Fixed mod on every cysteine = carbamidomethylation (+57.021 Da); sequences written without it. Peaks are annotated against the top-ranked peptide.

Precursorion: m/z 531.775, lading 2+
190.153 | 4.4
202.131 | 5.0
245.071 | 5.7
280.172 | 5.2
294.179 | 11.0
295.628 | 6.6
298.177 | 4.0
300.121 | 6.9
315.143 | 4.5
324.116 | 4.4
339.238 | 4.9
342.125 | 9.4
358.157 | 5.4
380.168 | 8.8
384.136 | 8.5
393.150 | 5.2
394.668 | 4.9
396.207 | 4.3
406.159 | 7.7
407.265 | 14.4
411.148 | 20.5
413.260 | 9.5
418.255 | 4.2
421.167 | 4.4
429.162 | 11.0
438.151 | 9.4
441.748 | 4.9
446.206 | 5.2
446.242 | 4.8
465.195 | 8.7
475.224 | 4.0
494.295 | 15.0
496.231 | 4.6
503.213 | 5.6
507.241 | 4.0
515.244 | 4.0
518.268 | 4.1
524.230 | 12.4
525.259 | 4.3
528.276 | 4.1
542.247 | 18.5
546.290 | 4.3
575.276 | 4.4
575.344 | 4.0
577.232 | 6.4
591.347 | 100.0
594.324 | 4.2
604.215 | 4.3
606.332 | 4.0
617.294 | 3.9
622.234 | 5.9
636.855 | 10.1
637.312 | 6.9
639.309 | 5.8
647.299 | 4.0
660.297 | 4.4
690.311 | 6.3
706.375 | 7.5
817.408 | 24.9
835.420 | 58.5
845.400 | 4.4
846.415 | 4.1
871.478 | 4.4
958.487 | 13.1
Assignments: 294.179: y2; 298.177: PSL internal; 358.157: IED internal; 407.265: y3; 429.162: EDPS internal; 494.295: y4; 591.347: y5; 706.375: y6; 817.408: y7-H2O; 835.420: y7
Matches:
1) NIEDPSLFK (confidence 99%)
Modifications: none; Elemental formula: C48H75N11O16; Intensity explained: 43%; Backbone bonds with an ion: 6 of 8; Measured neutral mass: 1061.535 Da

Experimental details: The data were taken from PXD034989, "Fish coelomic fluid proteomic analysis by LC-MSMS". Protease used: trypsin. Instrument: timsTOF Pro.